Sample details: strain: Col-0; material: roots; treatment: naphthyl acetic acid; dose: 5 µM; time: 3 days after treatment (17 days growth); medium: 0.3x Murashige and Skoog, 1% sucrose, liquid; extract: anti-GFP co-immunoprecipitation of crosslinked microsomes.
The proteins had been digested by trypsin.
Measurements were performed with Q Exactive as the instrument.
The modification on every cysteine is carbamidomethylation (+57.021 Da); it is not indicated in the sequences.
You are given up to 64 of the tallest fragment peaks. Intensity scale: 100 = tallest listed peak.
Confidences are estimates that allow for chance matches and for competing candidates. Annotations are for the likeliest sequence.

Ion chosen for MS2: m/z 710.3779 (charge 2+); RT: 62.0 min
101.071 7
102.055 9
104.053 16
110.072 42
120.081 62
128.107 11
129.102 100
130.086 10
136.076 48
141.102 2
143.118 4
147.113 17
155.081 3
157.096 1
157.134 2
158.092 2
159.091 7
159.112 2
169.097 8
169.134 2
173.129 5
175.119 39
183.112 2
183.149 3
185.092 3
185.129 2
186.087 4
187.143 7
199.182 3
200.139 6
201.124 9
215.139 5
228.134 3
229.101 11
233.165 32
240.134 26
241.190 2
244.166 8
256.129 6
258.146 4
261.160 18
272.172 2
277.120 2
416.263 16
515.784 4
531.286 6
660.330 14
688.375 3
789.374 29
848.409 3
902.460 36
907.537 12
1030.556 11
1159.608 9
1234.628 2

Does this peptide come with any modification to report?
Negative.

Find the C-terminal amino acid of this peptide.
Residue: arginine (R).

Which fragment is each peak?
175.119: y1 +R
416.263: y3 +LQ
531.286: y4 +D
660.330: y5 +E
789.374: y6 +E
902.460: y7 +L
1030.556: y8 +K
515.784: y8^2
1159.608: y9 +E
261.160: b2 +LF
158.092: y1-17
233.165: a2
101.071: Q immonium
102.055: E immonium
120.081: F immonium

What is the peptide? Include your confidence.
LFEKLEEDLQR
Est. probability: 99%
Alternatives: none

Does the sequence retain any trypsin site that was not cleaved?
1 missed, following K4.

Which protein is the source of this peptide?
Uncharacterized protein T16O9.4 (T16O9.4, Q9C883), residues 64 to 74 (shared; other genes: 2).

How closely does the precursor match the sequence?
The mass error is +0.5 ppm, as the calculated m/z is 710.3775.